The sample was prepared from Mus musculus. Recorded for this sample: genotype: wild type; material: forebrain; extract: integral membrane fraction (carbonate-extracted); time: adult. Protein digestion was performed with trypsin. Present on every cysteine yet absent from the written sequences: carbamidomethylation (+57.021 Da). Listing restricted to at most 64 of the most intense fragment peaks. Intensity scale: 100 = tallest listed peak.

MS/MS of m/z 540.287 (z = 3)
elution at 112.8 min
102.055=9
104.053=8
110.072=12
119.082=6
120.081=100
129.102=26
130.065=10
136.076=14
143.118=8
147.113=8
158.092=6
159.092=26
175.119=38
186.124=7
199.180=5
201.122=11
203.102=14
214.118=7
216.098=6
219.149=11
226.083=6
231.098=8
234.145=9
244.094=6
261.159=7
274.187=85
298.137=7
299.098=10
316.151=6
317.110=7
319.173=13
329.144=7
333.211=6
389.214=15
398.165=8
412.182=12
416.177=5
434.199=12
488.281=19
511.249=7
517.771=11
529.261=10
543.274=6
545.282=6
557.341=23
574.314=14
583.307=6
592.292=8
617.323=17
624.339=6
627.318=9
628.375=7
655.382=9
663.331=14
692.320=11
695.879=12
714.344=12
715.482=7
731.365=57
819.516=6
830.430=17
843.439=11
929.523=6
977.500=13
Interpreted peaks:
  175.119 y1
  274.187 y2
  389.214 y3
  488.281 y4
  617.323 y5
  731.365 y6
  830.430 y7
  977.500 y8
  214.118 b2
  329.144 b3
  416.177 b4
  529.261 b5
  158.092 y1-NH3
  714.344 y6-NH3
  398.165 b4-H2O
  511.249 b5-H2O
  624.339 b6-H2O
  186.124 a2
  201.122 internal-SI
  216.098 internal-NE-CO
  226.083 internal-NE-H2O
  244.094 internal-NE
  261.159 internal-LF
  298.137 internal-DSI-H2O
  299.098 internal-NDS-H2O
  316.151 internal-DSI
  317.110 internal-NDS
  102.055 immonium E
  120.081 immonium F
Peptide matches:
1) VNDSILFVNEVDVR - confident
Matched intensity: 58%
Observed mass: 1617.839 Da
Order not shown by the fragments: V1-N2
Probable co-eluting peptide: LHFFM[Oxidation]PGFAPLTAR (3+, m/z 540.95): b4 545.282, y5 557.341, y6 628.375, b5 692.320, y9 929.523